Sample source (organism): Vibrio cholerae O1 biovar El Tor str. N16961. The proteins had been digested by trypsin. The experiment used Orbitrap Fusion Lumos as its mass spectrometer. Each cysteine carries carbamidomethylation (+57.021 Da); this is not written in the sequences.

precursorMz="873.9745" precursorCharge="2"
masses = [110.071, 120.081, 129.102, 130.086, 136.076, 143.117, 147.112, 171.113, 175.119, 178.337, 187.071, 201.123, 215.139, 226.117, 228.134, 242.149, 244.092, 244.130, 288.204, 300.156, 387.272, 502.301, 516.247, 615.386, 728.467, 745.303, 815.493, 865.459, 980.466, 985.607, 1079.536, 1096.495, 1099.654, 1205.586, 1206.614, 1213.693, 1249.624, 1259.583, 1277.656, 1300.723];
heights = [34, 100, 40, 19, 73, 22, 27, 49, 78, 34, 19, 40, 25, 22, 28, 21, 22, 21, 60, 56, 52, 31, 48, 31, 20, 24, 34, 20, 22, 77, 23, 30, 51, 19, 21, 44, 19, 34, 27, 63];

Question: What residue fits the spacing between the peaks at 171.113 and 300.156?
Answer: Here the gap is 129.043, a match for glutamate (E) with its residue mass of 129.043.

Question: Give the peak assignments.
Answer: 175.119: y1+; 288.204: y2+; 387.272: y3+; 502.301: y4+; 615.386: y5+; 728.467: y6+; 815.493: y7+; 985.607: y9+; 1099.654: y10+; 1213.693: y11+; 1300.723: y12+; 171.113: b2+; 300.156: b3+; 516.247: b5-H2O+; 143.117: a2+; 865.459: p-NH3++; 187.071: internal GE; 201.123: internal SI; 228.134: internal NI; 120.081: imm(F)

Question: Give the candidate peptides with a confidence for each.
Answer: LGEFSNNIGSILDVIR
Reliability: 0.99
Other possibilities: -

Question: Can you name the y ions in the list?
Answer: y1, y2, y3, y4, y5, y6, y7, y9, y10, y11 and y12.

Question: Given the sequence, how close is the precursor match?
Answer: The computed m/z is 873.9729; the error is therefore +1.9 ppm.

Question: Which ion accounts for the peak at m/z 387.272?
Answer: The signal at m/z 387.272 is annotated y3+: the last 3 residues (VIR), charge 1+.